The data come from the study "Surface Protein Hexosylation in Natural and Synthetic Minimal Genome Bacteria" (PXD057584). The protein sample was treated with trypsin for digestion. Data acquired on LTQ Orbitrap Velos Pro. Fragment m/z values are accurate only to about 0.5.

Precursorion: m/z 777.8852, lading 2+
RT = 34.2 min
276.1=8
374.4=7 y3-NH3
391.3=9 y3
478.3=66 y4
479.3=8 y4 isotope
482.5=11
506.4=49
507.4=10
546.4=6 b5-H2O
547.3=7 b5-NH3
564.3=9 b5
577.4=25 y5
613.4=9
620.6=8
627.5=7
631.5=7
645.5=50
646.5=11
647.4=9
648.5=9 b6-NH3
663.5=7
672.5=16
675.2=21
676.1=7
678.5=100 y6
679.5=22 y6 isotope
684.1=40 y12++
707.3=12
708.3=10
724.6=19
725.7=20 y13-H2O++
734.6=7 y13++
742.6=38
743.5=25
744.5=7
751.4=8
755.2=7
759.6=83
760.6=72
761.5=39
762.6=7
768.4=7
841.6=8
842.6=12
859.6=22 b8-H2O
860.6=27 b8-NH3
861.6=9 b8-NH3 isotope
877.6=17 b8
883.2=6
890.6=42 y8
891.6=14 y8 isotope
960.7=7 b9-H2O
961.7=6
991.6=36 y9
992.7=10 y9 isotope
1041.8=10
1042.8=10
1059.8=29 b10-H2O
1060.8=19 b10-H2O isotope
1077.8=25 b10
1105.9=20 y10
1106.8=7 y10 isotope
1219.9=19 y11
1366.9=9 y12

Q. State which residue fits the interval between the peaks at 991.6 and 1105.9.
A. Difference 114.3, in line with asparagine (N) (residue mass 114.0).

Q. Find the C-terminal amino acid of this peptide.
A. K (lysine).

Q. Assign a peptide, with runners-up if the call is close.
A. STFNNTIVTVSDEK
Confidence: 99%

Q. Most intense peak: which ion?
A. m/z 678.5 is due to y6, that is, the last 6 residues (TVSDEK), charge 1+.